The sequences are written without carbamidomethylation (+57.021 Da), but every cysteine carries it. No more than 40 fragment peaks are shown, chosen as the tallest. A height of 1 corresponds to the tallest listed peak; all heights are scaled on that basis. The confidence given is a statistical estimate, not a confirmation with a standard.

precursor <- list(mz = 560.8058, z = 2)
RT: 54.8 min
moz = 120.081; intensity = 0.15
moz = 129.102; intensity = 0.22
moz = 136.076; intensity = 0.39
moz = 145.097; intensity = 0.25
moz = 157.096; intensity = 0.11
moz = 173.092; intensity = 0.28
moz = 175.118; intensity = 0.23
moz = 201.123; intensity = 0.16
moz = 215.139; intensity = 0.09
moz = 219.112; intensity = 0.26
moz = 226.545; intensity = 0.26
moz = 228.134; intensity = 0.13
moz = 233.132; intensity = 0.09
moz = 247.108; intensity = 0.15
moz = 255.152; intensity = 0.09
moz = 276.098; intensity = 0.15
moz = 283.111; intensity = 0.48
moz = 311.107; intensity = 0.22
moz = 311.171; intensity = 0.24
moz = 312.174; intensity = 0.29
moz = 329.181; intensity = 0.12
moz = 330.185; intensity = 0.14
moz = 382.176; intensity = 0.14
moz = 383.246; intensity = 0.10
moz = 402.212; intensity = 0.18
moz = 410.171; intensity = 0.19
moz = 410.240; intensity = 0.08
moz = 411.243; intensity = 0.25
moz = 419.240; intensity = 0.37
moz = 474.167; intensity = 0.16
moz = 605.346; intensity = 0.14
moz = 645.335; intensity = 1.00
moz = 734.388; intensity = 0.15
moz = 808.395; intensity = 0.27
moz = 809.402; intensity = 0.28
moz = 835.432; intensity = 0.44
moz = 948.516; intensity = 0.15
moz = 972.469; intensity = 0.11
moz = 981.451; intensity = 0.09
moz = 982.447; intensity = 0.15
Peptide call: TAITESIVMR (99%)
PTMs: none
Chemical formula: C47H85N13O16S
Matched intensity: 19%
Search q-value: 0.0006
Source protein: Fructose-1,6-bisphosphatase (glpX, A0ABX5QSC3)
Residues: 289-298
Taxon: Fervidobacterium changbaicum
Observed mass: 1119.597 Da
Residues whose order the peaks leave open: T1-A2, S6-M9
Ions assigned: 145.097: a_2, 173.092: b_2, 175.118: y_1, 605.346: y_5, 734.388: y_6, 835.432: y_7, 948.516: y_8

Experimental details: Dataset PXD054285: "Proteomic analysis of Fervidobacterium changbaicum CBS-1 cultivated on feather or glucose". Sample from Fervidobacterium changbaicum. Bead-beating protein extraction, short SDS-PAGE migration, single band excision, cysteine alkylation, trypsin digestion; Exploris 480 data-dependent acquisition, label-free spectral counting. The proteins had been digested by trypsin. The spectra were recorded on Orbitrap Exploris 480.